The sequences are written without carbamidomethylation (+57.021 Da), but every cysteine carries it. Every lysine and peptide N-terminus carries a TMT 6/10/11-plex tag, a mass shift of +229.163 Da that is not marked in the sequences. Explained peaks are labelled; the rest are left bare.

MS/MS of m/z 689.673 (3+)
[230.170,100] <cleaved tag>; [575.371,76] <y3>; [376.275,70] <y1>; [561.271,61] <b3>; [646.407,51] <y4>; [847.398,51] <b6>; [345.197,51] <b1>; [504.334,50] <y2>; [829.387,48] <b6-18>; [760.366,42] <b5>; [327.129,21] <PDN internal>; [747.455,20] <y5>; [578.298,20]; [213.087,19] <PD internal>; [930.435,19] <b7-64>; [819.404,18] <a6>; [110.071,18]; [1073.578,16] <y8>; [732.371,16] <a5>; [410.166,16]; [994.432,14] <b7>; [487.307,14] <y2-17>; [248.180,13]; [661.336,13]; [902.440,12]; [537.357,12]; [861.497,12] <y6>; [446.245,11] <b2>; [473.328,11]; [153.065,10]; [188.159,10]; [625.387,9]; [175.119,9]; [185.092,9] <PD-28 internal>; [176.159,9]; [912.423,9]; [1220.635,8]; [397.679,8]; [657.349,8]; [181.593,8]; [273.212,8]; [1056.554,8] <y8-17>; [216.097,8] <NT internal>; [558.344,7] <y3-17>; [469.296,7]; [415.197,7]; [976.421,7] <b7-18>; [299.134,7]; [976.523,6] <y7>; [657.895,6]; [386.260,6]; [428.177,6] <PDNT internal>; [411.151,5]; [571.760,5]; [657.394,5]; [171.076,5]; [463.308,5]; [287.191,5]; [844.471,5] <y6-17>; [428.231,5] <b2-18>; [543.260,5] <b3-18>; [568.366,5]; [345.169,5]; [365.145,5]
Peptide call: N[Deamidated]TDQASM[Oxidation]PDNTAAQK - confident
Modified residues: deamidation on N1 and oxidation on M7
Elemental formula: C78[13C]8H141N21[15N]2O33S
Explained intensity: 75%
Backbone bonds with an ion: 13 of 14
Neutral mass: 2065.997 Da

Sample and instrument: Sample from Sus scrofa domesticus. Recorded for this sample: material: lung tissue; tmt mix: control and hydrogen sulfide inhalation lung samples; fraction: fraction 4. Digestion protease: trypsin. Spectra were acquired by HCD fragmentation; the instrument was Orbitrap Fusion Lumos.